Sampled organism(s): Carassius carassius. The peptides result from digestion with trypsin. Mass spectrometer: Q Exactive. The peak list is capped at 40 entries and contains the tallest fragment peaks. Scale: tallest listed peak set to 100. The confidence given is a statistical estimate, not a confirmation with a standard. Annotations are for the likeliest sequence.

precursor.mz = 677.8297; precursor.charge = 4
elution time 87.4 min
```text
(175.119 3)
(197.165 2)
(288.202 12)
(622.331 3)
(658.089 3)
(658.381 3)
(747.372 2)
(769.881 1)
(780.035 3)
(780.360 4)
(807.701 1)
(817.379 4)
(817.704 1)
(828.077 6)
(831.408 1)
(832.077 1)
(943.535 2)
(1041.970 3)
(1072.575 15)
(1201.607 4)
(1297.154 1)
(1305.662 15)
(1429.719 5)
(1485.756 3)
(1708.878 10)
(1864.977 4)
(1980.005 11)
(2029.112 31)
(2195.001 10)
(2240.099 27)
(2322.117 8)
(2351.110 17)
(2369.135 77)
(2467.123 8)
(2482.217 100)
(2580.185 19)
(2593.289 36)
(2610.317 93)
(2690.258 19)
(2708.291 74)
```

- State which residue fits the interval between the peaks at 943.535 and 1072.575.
  Gap: 129.040 | Match: glutamate (E) | Residue mass: 129.043

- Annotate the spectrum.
  2482.217 -> y(20)-H3PO4, 2369.135 -> y(19)-H3PO4, 2708.291 -> precursor, 2240.099 -> y(18)-H3PO4, 2580.185 -> y(20), 1072.575 -> y(8), 288.202 -> y(2), 1980.005 -> y(16)-H3PO4, 1708.878 -> y(14)-H3PO4, 2467.123 -> y(19), 1429.719 -> y(11), 1864.977 -> y(15)-H3PO4, 1201.607 -> y(9), 780.035 -> y(18)³⁺, 175.119 -> y(1), 658.381 -> y(5), 943.535 -> y(7), 807.701 -> b(19)³⁺, 769.881 -> b(13)-H3PO4²⁺

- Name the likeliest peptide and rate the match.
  {"KLEMEDRPLS(ph)VEEERELQELR": "99%"}